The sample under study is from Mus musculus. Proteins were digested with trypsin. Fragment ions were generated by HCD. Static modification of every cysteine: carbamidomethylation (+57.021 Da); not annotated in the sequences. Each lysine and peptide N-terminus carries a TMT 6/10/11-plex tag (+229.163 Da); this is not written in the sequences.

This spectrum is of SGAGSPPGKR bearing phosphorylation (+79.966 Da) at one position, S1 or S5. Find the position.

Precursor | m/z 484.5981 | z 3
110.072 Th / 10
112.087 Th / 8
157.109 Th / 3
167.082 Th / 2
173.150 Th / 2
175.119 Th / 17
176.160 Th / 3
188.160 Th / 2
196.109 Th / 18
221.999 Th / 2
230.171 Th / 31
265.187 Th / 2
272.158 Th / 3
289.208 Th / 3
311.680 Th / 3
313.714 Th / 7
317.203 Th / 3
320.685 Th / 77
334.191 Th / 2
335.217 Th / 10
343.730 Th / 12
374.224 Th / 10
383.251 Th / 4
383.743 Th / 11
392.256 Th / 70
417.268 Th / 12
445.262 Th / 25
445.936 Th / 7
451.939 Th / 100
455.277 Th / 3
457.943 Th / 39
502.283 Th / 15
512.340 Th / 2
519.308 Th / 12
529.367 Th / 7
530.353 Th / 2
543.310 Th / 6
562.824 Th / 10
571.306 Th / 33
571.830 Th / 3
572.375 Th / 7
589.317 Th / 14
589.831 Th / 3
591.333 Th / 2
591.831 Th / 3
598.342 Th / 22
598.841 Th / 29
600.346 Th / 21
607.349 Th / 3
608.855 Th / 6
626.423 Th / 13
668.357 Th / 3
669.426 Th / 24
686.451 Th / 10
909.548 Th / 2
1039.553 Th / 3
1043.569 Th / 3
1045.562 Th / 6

The modification is located at S5, i.e. SGAGS[+79.9663]PPGKR. b2 at 374.224, b3 at 445.262 and b4 at 502.283 can be matched with the modification on S5, but not with it on S1.

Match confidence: very high, 99%
Ions assigned: 112.087 (immonium R-NH3), 157.109 (y1-H2O), 175.119 (y1), 230.171 (whole tag), 289.208 (a1), 317.203 (b1), 335.217 (y4-NH3 2+), 343.730 (y4 2+), 374.224 (b2), 383.743 (y5-NH3 2+), 392.256 (y5 2+), 417.268 (a3), 445.262 (b3), 451.939 (p-H3PO4 3+), 455.277 (y7-H3PO4 2+), 502.283 (b4), 512.340 (PGK internal), 519.308 (y9-H3PO4 2+), 571.306 (b5-H3PO4), 572.375 (y3-NH3), 668.357 (b6-H3PO4), 669.426 (y4-NH3), 686.451 (y4), 909.548 (y7-H3PO4)